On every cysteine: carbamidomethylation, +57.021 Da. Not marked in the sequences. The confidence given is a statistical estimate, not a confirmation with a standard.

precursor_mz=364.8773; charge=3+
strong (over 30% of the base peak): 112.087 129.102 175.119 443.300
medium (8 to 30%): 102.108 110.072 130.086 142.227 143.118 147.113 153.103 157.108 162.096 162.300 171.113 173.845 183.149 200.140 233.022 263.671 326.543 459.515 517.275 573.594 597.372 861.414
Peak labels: none made
Sequence: unknown
Measured neutral mass: 1091.610 Da

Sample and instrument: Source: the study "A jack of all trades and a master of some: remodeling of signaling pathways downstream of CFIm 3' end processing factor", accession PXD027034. The sample is from Homo sapiens. Which instrument? Q Exactive HF.